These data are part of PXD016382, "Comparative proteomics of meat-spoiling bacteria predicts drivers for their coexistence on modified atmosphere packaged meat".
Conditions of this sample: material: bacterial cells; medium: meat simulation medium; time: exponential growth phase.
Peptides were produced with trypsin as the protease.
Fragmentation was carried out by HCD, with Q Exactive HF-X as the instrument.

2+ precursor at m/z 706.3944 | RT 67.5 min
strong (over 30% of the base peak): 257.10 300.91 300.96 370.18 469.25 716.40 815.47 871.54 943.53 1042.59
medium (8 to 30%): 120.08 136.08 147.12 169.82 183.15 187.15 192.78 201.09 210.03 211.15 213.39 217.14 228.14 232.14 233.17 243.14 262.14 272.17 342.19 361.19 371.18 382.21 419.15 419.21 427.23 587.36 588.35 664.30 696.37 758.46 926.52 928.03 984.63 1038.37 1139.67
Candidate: [+27.9949]-MPIVQVELLEGR - 85%
Matched intensity: 56%
Cleavages seen: 8 of 11
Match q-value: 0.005
Neutral mass: 1410.774 Da
Stretches of unproven order: M1-P2, G11-R12
Assigned peaks: int PI-CO at 183.15, int PI at 211.15, int VQ at 228.14, y2 at 232.14, int EL at 243.14, b2 at 257.10, a3 at 342.19, y3 at 361.19, b3 at 370.18, b4 at 469.25, y5 at 587.36, b6 at 696.37, y6 at 716.40, y7 at 815.47, y8-NH3 at 926.52, y8 at 943.53, y9 at 1042.59